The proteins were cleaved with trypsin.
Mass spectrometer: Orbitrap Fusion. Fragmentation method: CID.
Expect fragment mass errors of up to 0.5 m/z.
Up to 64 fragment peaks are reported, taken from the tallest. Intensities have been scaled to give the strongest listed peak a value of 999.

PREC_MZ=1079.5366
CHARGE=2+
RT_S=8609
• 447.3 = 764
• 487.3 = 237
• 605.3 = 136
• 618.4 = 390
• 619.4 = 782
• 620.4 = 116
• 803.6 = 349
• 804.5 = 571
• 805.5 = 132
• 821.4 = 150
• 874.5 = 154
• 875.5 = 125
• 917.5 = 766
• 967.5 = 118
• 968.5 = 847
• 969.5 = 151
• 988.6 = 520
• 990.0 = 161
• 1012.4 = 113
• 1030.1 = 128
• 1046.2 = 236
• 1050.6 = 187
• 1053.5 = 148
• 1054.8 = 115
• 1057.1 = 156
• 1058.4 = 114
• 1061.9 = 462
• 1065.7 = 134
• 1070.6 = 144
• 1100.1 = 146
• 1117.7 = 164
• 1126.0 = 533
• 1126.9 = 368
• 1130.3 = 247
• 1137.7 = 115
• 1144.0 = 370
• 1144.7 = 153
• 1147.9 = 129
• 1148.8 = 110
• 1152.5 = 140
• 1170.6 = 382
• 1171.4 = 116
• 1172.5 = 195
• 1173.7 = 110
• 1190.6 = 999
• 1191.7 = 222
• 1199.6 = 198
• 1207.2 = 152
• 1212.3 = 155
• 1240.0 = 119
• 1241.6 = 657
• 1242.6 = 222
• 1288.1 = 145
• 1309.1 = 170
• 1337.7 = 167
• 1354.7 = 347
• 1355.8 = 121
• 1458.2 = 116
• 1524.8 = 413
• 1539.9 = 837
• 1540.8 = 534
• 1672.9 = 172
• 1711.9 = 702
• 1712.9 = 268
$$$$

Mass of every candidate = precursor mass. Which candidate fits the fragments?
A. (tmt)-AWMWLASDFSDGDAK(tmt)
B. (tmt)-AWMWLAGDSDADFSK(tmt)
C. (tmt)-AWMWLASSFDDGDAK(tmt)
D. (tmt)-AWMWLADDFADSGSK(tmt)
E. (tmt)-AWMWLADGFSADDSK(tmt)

A, sequence (tmt)-AWMWLASDFSDGDAK(tmt).

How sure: near certain
Interpreted peaks: 447.3 is y2, 487.3 is b2, 618.4 is b3, 619.4 is y4, 620.4 is y4 13C, 804.5 is b4, 805.5 is b4 13C, 821.4 is y6, 917.5 is b5, 968.5 is y7, 969.5 is y7 13C, 988.6 is b6, 1070.6 is prec-H2O++, 1152.5 is y9-H2O, 1170.6 is y9, 1171.4 is y9 13C, 1172.5 is b8-H2O, 1173.7 is b8-H2O 13C, 1190.6 is b8, 1191.7 is b8 13C, 1241.6 is y10, 1242.6 is y10 13C, 1337.7 is b9, 1354.7 is y11, 1355.8 is y11 13C, 1539.9 is b11, 1540.8 is y12, 1711.9 is b13, 1712.9 is b13 13C